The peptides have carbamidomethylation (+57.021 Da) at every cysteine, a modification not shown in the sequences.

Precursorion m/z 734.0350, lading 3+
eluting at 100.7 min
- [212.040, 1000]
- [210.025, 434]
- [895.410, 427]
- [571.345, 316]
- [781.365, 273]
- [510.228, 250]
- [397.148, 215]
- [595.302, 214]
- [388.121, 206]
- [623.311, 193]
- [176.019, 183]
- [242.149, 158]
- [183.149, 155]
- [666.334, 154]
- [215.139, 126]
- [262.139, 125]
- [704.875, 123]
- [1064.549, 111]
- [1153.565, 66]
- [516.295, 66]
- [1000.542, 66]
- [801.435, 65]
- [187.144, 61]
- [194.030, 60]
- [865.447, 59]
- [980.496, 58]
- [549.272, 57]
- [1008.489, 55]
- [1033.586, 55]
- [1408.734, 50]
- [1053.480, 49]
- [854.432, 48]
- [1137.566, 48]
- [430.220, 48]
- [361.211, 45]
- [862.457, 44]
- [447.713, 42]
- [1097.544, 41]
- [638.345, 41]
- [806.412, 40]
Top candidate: [Gln->pyro-Glu]-QVRPMADNLQAQFM[Oxidation]PLVDK, confident, 99%
Modifications: cyclisation to pyroglutamate on the N-terminus and oxidation on M14; Chemical formula: C96H154N26O29S2; Precursor error: +0.7 ppm; Intensity explained: 33%; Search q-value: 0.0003; From protein: Type-4 ice-structuring protein LS-12 (AFP4, B9EPP5); Location: 93-111; Residues the ladder does not order: Q1-M5, A11-Q12, F13-M14, P15-L16, D18-K19
Peaks accounted for:
- 262.139: y2
- 361.211: y3
- 571.345: y5
- 595.302: b5
- 638.345: a6
- 666.334: b6
- 781.365: b7
- 865.447: y7
- 895.410: b8
- 980.496: a9
- 1000.542: y9-CH4SO
- 1008.489: b9
- 1064.549: y9

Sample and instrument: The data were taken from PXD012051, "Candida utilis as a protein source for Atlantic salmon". The sample derives from Salmo salar. Conditions of this sample: material: blood plasma. enzyme=trypsin. Measurements were performed with Q Exactive as the instrument.